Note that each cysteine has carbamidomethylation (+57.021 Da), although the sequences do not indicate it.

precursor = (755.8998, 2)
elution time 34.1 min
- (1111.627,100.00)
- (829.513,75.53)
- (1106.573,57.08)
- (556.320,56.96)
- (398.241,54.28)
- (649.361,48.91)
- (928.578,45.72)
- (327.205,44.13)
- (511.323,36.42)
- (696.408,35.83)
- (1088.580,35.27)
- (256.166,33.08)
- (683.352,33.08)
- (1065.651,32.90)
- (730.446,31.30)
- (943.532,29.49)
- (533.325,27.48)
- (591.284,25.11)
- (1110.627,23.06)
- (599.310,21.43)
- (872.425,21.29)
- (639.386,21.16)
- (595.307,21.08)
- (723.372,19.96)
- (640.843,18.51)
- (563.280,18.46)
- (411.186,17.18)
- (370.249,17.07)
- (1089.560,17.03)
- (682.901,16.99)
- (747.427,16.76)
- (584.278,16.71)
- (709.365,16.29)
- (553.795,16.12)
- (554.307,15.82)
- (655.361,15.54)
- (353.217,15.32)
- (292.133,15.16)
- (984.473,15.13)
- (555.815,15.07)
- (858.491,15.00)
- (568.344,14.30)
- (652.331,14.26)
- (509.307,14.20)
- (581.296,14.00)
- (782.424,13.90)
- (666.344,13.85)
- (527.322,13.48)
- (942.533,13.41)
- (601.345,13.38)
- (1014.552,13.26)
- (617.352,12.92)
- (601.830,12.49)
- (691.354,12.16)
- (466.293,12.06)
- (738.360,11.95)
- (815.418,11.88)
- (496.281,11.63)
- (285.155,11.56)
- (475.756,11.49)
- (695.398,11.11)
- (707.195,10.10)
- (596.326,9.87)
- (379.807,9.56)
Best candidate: AALAALQGPPDTIAAM
Est. probability: 0.99
Other contenders: n/a
Modified residues: none | Chemical formula: C66H111N17O21S | Calculated mass: 1509.7861 Da | Error: -0.7 ppm | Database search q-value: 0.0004 | Protein: Aminotransferase (MXAN_3386, Q1D6Z0) | Protein positions: 276-291 | Organism: Myxococcus xanthus | Peptide ends: one end was not made by the enzyme | Order not fixed by the main ion series: A1-L3, P9-T12, A14-M16
Annotated peaks: b3 at 256.166 | y3 at 292.133 | b4 at 327.205 | a5 at 370.249 | b5 at 398.241 | int(PPDT) at 411.186 | b6 at 511.323 | int(PPDTIA) at 595.307 | b7 at 639.386 | b8 at 696.408 | y9 at 872.425 | b12-H2O at 1088.580 | b12-NH3 at 1089.560 | b12 at 1106.573

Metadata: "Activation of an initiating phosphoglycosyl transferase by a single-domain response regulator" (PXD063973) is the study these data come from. The sample was obtained from Myxococcus xanthus DK 1622. Sample conditions: strain: DK1622 background; material: cells. For digestion, trypsin was used. Fragment spectra were generated by HCD and measured on Orbitrap Exploris 480.